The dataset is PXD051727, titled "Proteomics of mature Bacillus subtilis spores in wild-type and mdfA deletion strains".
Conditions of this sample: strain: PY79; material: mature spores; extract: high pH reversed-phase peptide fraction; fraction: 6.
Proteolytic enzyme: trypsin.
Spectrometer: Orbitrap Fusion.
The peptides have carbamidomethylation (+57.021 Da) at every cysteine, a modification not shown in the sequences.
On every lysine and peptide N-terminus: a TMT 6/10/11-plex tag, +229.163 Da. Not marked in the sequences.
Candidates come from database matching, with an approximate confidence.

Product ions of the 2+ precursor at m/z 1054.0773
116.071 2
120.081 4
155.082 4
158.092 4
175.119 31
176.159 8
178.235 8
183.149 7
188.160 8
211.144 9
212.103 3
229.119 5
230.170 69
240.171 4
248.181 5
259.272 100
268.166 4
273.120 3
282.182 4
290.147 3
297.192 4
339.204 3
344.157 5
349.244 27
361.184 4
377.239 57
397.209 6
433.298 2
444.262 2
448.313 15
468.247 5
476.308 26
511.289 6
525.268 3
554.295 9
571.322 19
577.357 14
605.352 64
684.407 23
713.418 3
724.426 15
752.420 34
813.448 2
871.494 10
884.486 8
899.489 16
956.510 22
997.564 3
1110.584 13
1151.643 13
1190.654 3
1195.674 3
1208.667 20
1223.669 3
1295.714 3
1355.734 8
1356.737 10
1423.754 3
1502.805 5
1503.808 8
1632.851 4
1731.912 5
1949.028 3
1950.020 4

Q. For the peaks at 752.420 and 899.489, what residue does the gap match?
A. Subtraction gives 147.069, which matches the residue mass of phenylalanine (F) (147.068).

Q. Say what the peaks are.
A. {"y1": 175.119, "y2": 290.147, "y3": 361.184, "y5": 571.322, "y6": 684.407, "y7": 813.448, "y8": 884.486, "y9": 997.564, "y11": 1151.643, "y12": 1208.667, "y13": 1355.734, "y14": 1502.805, "b1": 377.239, "b2": 476.308, "b3": 605.352, "b4": 752.420, "b5": 899.489, "b6": 956.510, "b8": 1110.584, "b9": 1223.669, "b11": 1423.754, "y1-NH3": 158.092, "y2-NH3": 273.120, "y3-NH3": 344.157, "y5-NH3": 554.295, "y12-H2O": 1190.654, "a1": 349.244, "a2": 448.313, "a3": 577.357, "a4": 724.426, "a5": 871.494, "a9": 1195.674, "internal-GP": 155.082, "internal-LP-CO": 183.149, "internal-LP": 211.144, "internal-GPG": 212.103, "internal-VE": 229.119, "internal-PGI": 268.166, "internal-PLA": 282.182, "internal-PGIA": 339.204, "internal-PLAD": 397.209, "internal-PGIAE": 468.247, "immonium F": 120.081, "whole tag": 230.170, "y13 isotope": 1356.737, "y14 isotope": 1503.808}

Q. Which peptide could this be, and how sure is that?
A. FVEFFGPGIAELPLADR
P(correct): 0.99

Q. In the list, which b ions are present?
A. b1, b2, b3, b4, b5, b6, b8, b9 and b11.

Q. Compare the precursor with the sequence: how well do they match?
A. From the calculated m/z, 1054.0749, an error of +2.3 ppm follows.

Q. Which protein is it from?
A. Aconitate hydratase A (citB, P09339), residues 291 to 307.